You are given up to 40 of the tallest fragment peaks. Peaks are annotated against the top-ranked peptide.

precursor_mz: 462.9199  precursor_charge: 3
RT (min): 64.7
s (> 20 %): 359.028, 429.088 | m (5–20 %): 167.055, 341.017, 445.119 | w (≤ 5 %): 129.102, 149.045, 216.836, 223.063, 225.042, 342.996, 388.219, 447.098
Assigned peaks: 388.219 y4, 129.102 y1-H2O
Possible sequences:
1) VKIM(ox)LPWDPSGK (confidence 60%)
Observed mass: 1385.738 Da

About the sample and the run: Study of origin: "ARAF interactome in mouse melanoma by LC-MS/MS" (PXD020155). Sampled organism(s): Mus musculus. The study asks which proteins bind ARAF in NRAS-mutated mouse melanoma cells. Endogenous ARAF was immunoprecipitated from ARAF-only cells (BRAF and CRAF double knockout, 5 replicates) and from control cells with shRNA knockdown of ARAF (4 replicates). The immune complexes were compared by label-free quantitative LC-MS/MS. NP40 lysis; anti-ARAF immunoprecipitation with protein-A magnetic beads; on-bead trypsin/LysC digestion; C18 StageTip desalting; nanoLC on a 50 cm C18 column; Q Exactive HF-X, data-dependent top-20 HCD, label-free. Proteolysis: trypsin. Which instrument and fragmentation? Q Exactive HF-X and HCD.